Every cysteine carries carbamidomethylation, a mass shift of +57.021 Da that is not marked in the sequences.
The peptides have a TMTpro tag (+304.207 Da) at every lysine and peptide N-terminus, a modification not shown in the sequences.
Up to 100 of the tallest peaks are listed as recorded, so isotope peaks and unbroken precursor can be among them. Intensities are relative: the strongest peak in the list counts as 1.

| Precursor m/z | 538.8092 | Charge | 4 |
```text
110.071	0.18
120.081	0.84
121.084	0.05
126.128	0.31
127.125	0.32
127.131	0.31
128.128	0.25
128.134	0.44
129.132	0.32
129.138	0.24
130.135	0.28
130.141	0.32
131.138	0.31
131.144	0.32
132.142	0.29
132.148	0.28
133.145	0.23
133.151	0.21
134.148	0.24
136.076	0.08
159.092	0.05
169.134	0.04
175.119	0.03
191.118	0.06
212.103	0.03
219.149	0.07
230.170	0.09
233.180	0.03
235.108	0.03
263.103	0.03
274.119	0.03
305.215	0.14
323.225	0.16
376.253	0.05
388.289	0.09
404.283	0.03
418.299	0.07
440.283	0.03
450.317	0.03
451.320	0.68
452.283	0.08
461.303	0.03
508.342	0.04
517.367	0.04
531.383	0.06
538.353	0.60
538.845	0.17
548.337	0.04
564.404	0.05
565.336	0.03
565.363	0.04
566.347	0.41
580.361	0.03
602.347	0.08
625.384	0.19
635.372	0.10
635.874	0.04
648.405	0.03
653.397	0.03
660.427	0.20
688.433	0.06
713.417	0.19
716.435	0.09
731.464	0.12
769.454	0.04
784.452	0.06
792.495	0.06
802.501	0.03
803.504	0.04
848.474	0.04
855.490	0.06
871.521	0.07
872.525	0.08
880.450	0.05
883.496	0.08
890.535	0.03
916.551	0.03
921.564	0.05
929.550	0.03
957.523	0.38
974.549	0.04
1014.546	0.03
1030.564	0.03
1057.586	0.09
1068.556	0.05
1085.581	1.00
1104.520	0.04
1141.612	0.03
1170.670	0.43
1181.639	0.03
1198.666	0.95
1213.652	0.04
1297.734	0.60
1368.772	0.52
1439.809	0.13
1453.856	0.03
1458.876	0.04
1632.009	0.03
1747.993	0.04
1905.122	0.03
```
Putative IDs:
  RPHFDQLVAAFDK, 0.99
Precursor error: -0.4 ppm | Backbone bonds with an ion: 8 of 12 | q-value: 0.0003 | From protein: Ephrin type-B receptor 6 (Ephb6, P0C0K7)
Matched peaks: {"110.071": "imm. H", "120.081": "imm. F", "121.084": "imm. F+i", "126.128": "tag reporter", "127.125": "tag reporter", "127.131": "tag reporter", "128.128": "tag reporter", "128.134": "tag reporter", "129.132": "tag reporter", "129.138": "tag reporter", "130.135": "tag reporter", "130.141": "tag reporter", "131.138": "tag reporter", "131.144": "tag reporter", "132.142": "tag reporter", "132.148": "tag reporter", "133.145": "tag reporter", "133.151": "tag reporter", "134.148": "tag reporter", "235.108": "internal FD-CO", "263.103": "internal FD", "305.215": "whole tag", "451.320": "y1", "548.337": "y2-H2O", "566.347": "y2", "713.417": "y3", "784.452": "y4", "855.490": "y5", "957.523": "b5", "1057.586": "a6", "1068.556": "b6-NH3", "1085.581": "b6", "1170.670": "a7", "1181.639": "b7-NH3", "1198.666": "b7", "1297.734": "b8", "1368.772": "b9", "1439.809": "b10"}

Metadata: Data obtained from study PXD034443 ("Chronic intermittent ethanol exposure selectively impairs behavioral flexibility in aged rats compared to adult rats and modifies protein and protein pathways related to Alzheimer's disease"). Organism: Rattus norvegicus. Conditions of this sample: material: hippocampus; time: young adult (8 weeks old at start); tmt mix: ethanol gavage and water gavage rats; fraction: 11. The protease here was trypsin. The data come from Q Exactive HF.